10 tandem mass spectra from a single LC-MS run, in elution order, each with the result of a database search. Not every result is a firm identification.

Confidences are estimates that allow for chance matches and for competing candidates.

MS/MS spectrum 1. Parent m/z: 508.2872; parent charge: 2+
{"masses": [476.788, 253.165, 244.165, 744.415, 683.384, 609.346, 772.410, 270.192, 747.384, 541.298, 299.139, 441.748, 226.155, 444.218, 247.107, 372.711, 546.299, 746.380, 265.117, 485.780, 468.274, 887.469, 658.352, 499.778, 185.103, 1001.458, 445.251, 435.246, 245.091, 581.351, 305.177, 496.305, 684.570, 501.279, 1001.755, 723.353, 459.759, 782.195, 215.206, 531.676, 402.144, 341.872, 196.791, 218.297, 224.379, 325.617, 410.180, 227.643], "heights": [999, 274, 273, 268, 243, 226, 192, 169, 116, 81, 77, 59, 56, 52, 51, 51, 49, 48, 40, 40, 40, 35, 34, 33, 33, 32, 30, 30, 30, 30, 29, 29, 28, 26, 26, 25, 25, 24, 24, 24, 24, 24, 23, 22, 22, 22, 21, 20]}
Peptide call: not identified

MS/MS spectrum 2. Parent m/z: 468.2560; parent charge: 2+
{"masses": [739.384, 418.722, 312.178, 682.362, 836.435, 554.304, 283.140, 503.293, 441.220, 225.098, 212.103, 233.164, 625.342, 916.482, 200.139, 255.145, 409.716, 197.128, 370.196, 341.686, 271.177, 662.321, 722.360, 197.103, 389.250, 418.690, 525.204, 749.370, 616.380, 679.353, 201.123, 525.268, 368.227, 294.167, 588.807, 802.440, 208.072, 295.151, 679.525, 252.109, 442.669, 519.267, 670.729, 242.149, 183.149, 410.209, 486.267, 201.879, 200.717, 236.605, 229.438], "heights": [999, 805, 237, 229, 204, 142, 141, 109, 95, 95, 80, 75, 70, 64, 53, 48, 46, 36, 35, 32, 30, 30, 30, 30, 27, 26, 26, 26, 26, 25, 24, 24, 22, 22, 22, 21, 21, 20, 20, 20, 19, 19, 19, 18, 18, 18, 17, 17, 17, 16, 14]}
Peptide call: VPGGAIEHR
Est. probability: 0.99
Other candidates: none in contention
Fragment matches: 312.178 = y2+ | 441.220 = y3+ | 554.304 = y4+ | 625.342 = y5+ | 682.362 = y6+ | 341.686 = y6++ | 739.384 = y7+ | 370.196 = y7++ | 836.435 = y8+ | 418.722 = y8++ | 197.128 = b2+ | 294.167 = y2-H2O+ | 295.151 = y2-NH3+ | 722.360 = y7-NH3+ | 409.716 = y8-H2O++ | 410.209 = y8-NH3++ | 212.103 = internal PGG | 242.149 = internal GAI | 283.140 = internal PGGA | 525.268 = internal PGGAIE

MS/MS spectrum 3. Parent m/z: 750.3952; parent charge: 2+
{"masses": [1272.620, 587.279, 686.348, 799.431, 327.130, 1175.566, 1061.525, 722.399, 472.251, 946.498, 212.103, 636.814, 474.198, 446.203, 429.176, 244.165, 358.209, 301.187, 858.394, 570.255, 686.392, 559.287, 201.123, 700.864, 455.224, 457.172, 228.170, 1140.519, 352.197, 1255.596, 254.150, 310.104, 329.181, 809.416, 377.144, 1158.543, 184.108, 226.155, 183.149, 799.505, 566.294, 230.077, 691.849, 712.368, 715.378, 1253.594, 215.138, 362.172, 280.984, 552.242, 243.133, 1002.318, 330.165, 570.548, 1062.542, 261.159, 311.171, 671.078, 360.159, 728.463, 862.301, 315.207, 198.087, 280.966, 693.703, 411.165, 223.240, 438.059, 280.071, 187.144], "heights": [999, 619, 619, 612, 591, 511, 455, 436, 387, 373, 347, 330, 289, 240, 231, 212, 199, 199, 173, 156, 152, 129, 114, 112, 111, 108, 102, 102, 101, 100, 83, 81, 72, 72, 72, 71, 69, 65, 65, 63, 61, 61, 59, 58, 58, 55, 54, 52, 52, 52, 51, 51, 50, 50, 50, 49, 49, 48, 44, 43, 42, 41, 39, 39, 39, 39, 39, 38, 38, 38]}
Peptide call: VKPNDFLVDNGGPK
Est. probability: 0.99
Other candidates: none in contention
Fragment matches: 244.165 = y2+ | 301.187 = y3+ | 358.209 = y4+ | 472.251 = y5+ | 587.279 = y6+ | 686.348 = y7+ | 799.431 = y8+ | 946.498 = y9+ | 1061.525 = y10+ | 1175.566 = y11+ | 1272.620 = y12+ | 636.814 = y12++ | 700.864 = y13++ | 228.170 = b2+ | 226.155 = y2-H2O+ | 455.224 = y5-NH3+ | 570.255 = y6-NH3+ | 1158.543 = y11-NH3+ | 1255.596 = y12-NH3+ | 184.108 = internal PN-CO | 212.103 = internal PN | 230.077 = internal ND | 261.159 = internal FL | 327.130 = internal PND | 377.144 = internal NDF | 474.198 = internal PNDF

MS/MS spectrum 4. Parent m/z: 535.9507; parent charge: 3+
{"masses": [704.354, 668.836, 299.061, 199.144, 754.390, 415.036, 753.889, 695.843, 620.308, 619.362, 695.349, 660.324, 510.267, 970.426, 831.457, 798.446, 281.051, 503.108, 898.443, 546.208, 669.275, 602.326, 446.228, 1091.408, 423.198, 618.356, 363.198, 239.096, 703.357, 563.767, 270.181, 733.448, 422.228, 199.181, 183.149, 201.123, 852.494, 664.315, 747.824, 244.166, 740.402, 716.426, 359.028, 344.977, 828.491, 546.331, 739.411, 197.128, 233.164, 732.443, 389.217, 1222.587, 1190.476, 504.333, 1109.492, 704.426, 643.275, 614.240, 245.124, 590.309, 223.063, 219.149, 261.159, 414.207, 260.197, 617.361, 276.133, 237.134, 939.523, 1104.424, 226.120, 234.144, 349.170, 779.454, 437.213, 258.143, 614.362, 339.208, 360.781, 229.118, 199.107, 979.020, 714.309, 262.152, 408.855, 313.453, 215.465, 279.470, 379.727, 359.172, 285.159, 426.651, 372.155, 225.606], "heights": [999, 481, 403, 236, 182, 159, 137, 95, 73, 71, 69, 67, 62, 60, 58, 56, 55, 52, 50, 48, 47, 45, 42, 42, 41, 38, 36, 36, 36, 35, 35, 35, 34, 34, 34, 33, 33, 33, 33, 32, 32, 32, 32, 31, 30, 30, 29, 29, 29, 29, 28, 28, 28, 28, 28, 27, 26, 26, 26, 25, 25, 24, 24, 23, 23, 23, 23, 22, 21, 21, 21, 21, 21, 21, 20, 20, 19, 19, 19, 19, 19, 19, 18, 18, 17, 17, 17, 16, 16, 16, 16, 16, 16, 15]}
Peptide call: VVAPLREW[Oxidation]EFTSR
Est. probability: 0.70
Other candidates: none in contention
Fragment matches: 262.152 = y2+ | 363.198 = y3+ | 510.267 = y4+ | 970.426 = y7+ | 563.767 = y8++ | 620.308 = y9++ | 668.836 = y10++ | 446.228 = y10+++ | 704.354 = y11++ | 753.889 = y12++ | 199.144 = b2+ | 270.181 = b3+ | 245.124 = y2-NH3+ | 1109.492 = y8-NH3+ | 1222.587 = y9-NH3+ | 660.324 = y10-NH3++ | 695.349 = y11-H2O++ | 695.843 = y11-NH3++ | 754.390 = y12++ iso1

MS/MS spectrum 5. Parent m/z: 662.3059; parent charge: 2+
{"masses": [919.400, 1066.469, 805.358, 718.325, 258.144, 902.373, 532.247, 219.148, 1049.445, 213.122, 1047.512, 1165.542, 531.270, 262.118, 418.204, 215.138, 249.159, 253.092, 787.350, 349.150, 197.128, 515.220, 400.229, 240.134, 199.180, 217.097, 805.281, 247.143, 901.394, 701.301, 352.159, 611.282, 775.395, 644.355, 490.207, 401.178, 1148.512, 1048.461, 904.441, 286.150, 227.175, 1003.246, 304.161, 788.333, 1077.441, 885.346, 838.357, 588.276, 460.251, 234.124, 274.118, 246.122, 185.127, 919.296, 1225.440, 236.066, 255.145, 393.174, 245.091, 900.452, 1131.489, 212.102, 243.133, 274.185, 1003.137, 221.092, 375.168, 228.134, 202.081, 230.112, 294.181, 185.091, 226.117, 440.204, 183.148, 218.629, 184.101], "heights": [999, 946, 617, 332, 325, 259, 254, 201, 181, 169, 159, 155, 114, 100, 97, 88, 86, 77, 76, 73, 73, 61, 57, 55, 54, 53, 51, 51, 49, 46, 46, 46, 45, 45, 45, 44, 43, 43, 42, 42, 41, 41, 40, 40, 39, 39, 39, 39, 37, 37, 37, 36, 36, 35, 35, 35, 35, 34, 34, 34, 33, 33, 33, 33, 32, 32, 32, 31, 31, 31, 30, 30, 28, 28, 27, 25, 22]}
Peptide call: SAVFNSWNNER
Est. probability: 0.99
Other candidates: none in contention
Fragment matches: 304.161 = y2+ | 418.204 = y3+ | 532.247 = y4+ | 718.325 = y5+ | 805.358 = y6+ | 919.400 = y7+ | 1066.469 = y8+ | 1165.542 = y9+ | 258.144 = b3+ | 286.150 = y2-H2O+ | 401.178 = y3-NH3+ | 515.220 = y4-NH3+ | 701.301 = y5-NH3+ | 787.350 = y6-H2O+ | 788.333 = y6-NH3+ | 901.394 = y7-H2O+ | 902.373 = y7-NH3+ | 1048.461 = y8-H2O+ | 1049.445 = y8-NH3+ | 1148.512 = y9-NH3+ | 240.134 = b3-H2O+ | 588.276 = b6-H2O+ | 1131.489 = b10-H2O+ | 202.081 = internal NS | 219.148 = internal VF-CO | 234.124 = internal FN-CO | 246.122 = internal SW-CO | 247.143 = internal VF | 262.118 = internal FN | 274.118 = internal SW | 349.150 = internal FNS

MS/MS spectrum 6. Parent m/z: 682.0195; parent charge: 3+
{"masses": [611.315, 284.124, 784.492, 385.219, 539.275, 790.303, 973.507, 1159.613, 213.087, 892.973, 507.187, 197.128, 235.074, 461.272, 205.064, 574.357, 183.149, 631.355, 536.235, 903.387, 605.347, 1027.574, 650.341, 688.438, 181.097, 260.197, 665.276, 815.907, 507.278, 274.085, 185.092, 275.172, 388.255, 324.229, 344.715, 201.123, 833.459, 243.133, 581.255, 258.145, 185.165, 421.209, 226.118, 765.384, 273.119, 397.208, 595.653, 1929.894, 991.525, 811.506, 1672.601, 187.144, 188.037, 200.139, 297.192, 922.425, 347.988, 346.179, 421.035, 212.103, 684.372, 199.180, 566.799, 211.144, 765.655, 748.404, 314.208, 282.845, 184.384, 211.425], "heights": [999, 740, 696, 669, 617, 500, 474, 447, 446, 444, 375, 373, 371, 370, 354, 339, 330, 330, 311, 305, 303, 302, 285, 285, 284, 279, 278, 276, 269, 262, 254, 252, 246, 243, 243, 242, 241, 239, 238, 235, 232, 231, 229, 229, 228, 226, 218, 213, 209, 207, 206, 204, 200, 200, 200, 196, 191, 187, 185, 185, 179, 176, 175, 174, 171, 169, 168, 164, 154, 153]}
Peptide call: SM[Oxidation]SGQPGEIIENPIISNLK selected as M+1
Est. probability: 0.99
Other candidates: none in contention
Fragment matches: 260.197 = y2+ | 461.272 = y4+ | 574.357 = y5+ | 784.492 = y7+ | 1027.574 = y9+ | 235.074 = b2+ | 507.187 = b5+ | 790.303 = b8+ | 903.387 = b9+

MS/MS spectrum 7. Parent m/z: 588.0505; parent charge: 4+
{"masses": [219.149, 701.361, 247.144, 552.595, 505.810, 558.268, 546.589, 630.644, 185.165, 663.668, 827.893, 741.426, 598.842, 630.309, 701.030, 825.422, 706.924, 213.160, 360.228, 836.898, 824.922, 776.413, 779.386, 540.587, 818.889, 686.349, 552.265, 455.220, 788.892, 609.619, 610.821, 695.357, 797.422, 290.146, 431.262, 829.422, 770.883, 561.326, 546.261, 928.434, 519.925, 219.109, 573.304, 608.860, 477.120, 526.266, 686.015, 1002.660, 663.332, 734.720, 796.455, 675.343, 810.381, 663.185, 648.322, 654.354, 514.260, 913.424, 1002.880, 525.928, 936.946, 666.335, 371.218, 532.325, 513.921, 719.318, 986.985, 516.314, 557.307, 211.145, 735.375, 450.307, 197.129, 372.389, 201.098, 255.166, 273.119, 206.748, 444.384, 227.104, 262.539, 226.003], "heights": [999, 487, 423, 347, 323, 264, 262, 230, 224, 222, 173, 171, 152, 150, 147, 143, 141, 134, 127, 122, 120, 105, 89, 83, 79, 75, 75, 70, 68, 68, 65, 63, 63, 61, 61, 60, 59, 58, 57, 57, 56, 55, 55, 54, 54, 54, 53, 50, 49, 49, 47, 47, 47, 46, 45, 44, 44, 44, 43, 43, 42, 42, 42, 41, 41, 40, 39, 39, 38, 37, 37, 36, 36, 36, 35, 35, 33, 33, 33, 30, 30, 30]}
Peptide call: FVLVGSGNPEEGELRPQLLDR with an aluminium ion in place of three protons (+23.958 Da) (unlocalised)
Est. probability: 0.90
Other candidates: none in contention
Fragment matches: 290.146 = y2+ | 741.426 = y6+ | 371.218 = y6++ | 505.810 = y8++ | 598.842 = y10++ | 675.343 = y11++ | 525.928 = y13+++ | 247.144 = b2+ | 360.228 = b3+ | 516.314 = b5+ | 273.119 = y2-NH3+ | 561.326 = y9-H2O++ | 666.335 = y11-H2O++ | 779.386 = y13-H2O++ | 836.898 = y14-NH3++ | 936.946 = y17-H2O++ | 219.149 = a2+ | 526.266 = y13+++ iso1

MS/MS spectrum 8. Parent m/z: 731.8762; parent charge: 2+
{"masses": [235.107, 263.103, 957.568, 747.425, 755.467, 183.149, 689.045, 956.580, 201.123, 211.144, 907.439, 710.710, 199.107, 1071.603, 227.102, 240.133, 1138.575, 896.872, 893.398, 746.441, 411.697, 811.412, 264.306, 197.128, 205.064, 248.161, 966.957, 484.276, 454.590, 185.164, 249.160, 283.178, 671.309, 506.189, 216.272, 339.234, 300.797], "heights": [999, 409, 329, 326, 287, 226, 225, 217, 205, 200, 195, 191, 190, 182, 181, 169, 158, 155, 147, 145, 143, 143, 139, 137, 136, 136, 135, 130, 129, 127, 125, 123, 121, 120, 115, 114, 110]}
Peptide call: DFENPLGLTIN[Deamidated]TK
Est. probability: 0.70
Other candidates: none in contention
Fragment matches: 248.161 = y2+ | 747.425 = y7+ | 957.568 = y9+ | 1071.603 = y10+ | 263.103 = b2+ | 506.189 = b4+ | 235.107 = a2+

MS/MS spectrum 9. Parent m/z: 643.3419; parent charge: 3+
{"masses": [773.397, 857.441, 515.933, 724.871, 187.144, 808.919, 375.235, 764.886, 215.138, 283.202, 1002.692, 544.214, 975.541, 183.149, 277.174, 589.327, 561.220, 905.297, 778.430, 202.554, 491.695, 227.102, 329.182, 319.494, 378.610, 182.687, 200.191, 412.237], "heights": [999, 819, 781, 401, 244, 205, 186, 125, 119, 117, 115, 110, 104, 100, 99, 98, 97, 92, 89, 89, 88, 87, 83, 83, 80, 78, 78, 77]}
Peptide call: ITPAPPEQIQELVDSLR, carrying a sodium ion in place of a proton (+21.982 Da) at an undetermined site
Est. probability: 0.40
Other candidates: none in contention
Fragment matches: 375.235 = y3+ | 589.327 = y5+ | 724.871 = y12++ | 773.397 = y13++ | 808.919 = y14++ | 857.441 = y15++ | 215.138 = b2+ | 764.886 = y13-NH3++ | 187.144 = a2+

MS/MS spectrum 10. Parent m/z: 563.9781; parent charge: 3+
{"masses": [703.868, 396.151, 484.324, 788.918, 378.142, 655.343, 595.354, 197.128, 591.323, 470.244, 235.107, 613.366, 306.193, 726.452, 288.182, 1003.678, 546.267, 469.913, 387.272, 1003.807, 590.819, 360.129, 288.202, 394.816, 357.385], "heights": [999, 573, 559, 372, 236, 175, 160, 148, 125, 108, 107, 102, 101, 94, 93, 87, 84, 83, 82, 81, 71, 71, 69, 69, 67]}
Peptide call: IGLPEGDLFLEPVLR with a sodium ion in place of a proton (+21.982 Da); the site is not settled
Est. probability: 0.90
Other candidates: none in contention
Fragment matches: 288.202 = y2+ | 387.272 = y3+ | 484.324 = y4+ | 613.366 = y5+ | 726.452 = y6+ | 590.819 = y10++ | 655.343 = y11++ | 703.868 = y12++ | 788.918 = y14++ | 595.354 = y5-H2O+ | 197.128 = internal PV

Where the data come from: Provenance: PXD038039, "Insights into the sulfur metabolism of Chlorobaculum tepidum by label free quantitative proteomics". Source organism: Chlorobaculum tepidum TLS. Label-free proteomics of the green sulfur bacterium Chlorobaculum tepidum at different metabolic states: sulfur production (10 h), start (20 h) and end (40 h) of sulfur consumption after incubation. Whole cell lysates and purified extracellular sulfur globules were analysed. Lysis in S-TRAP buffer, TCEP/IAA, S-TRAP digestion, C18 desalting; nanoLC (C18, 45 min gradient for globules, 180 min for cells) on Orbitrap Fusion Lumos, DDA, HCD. Sample details: material: whole cell lysate; time: 40 hours post incubation. Cleaved with trypsin. Fragmented using HCD.